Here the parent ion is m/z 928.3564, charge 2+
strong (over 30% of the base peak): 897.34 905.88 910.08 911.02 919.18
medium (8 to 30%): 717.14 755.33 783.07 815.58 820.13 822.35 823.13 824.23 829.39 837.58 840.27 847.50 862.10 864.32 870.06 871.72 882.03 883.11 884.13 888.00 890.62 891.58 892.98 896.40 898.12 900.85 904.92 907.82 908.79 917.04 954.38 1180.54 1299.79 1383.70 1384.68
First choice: SC[+47.9847]RPSC[+57.0215]YGGYGFSGFY
Probability correct: 0.35
Other contenders: anything else [0.65]
Measured neutral mass: 1854.698 Da
Interpreted peaks: 822.35 = y7-H2O; 840.27 = y7; 897.34 = y8; 919.18 = precursor-H2O++; 954.38 = y9; 1383.70 = b12; 1384.68 = b12 isotope

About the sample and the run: Species sampled: Homo sapiens. Proteins were cut into peptides with trypsin. Instrument and fragmentation method: Orbitrap Fusion Lumos, CID. Fragments were measured at unit resolution, so match them within 0.5 m/z.